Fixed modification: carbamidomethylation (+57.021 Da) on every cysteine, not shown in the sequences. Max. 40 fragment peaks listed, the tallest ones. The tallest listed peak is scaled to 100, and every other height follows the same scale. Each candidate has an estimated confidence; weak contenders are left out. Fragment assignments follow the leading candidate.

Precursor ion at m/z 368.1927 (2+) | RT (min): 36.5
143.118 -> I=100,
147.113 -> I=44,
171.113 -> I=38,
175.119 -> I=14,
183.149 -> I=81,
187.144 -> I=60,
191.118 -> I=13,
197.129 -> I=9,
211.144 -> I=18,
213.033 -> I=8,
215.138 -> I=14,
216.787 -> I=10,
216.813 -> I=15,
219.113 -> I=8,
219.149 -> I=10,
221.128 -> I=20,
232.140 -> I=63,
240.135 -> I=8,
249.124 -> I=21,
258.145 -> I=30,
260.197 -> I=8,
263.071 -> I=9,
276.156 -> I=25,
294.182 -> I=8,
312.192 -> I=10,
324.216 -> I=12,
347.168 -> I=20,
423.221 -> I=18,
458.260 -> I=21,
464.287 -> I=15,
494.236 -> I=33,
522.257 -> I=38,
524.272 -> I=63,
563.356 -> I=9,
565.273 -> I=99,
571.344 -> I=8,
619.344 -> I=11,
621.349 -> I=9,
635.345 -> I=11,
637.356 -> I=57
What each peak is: 175.119 y1, 232.140 y2, 347.168 y3, 494.236 y4, 565.273 y5, 171.113 b2, 143.118 a2
Likeliest peptide: GLAFDGR
Match confidence: very high
PTMs: none | Formula: C32H50N10O10 | Theoretical neutral mass: 734.3711 Da | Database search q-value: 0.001 | Source protein: Thimet oligopeptidase (THOP1, Q1JPJ8) | Residues: 325-331 | Order taken from the database: G1-L2

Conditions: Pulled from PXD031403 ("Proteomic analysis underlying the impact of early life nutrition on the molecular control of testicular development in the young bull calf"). The biological source of the sample is Bos taurus. The sample: material: testes parenchyma. Protease: trypsin. Spectra were recorded on Q Exactive using HCD fragmentation.